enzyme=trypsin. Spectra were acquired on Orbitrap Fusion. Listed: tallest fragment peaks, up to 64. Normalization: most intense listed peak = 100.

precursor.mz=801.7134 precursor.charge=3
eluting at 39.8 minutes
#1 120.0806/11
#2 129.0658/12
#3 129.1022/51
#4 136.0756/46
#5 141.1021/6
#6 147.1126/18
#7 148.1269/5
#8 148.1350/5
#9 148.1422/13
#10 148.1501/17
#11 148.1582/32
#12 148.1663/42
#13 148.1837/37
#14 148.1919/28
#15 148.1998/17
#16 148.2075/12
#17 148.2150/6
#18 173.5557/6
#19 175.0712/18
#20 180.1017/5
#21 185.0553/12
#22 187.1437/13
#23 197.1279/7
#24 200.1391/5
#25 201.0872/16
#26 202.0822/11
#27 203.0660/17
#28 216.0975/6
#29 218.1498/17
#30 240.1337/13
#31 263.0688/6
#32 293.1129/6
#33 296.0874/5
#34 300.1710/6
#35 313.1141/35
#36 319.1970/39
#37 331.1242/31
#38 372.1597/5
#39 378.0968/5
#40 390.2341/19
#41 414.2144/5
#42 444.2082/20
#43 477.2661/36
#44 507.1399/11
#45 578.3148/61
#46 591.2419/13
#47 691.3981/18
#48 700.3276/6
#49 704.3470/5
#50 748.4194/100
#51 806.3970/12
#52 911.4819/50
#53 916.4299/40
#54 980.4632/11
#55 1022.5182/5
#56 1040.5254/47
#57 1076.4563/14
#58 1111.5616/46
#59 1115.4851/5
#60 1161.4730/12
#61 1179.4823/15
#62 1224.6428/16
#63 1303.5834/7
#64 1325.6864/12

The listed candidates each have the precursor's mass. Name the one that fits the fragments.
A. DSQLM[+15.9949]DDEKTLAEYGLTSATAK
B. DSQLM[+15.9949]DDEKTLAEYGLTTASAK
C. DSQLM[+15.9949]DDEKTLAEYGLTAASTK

A, DSQLM[+15.9949]DDEKTLAEYGLTSATAK.

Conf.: 99%
Assigned peaks: 748.4194 y8, 578.3148 y6, 129.1022 y1-H2O, 911.4819 y9, 1040.5254 y10, 136.0756 immonium Y, 1111.5616 y11, 319.1970 y3, 477.2661 y5, 313.1141 b3-H2O, 331.1242 b3, 444.2082 b4, 390.2341 y4, 147.1126 y1, 691.3981 y7, 175.0712 a2, 218.1498 y2, 203.0660 b2, 1224.6428 y12, 201.0872 AE internal, 1179.4823 b10, 591.2419 b5, 1325.6864 y13, 1161.4730 b10-H2O, 185.0553 b2-H2O, 980.4632 y18++, 507.1399 M[+15.9949]DDE internal, 293.1129 EY internal, 263.0688 M[+15.9949]D internal, 216.0975 SQ internal, 200.1391 y2-H2O, 1022.5182 y10-H2O, 1115.4851 b10-CH4SO, 378.0968 M[+15.9949]DD internal